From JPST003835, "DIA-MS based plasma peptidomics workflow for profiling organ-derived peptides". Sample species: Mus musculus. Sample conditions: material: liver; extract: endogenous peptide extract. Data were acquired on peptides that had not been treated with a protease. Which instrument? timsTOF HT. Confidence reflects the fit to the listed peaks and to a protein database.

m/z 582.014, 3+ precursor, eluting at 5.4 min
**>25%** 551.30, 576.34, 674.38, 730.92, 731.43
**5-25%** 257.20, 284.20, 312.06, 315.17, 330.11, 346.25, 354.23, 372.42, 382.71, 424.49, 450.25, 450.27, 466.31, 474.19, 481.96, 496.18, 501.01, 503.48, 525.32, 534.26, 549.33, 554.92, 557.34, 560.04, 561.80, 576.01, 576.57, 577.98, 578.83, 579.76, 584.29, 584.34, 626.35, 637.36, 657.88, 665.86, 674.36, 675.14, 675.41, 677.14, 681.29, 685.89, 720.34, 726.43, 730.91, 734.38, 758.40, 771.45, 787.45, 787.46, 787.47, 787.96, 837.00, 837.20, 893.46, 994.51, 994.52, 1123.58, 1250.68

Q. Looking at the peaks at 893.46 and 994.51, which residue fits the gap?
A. The gap amounts to 101.05; the matching residue is threonine (T) at residue mass 101.05.

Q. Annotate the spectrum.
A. 382.71 [y_7 2+] | 893.46 [y_8] | 994.51 [y_9] | 561.80 [y_10 2+] | 674.38 [y_12 2+] | 730.92 [y_13 2+] | 787.47 [y_14 2+] | 837.00 [y_15 2+] | 284.20 [b_3] | 665.86 [y_12-NH3 2+] | 525.32 [b_10-H2O 2+] | 726.43 [b_13-H2O 2+] | 576.01 [p-H2O 3+] | 576.34 [p-NH3 3+] | 584.34 [internal PKKTE] | 731.43 [y_13 2+ 13C]

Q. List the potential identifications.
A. AVLLPKKTESHHKAKG
Posterior probability: 0.99

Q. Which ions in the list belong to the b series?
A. b3.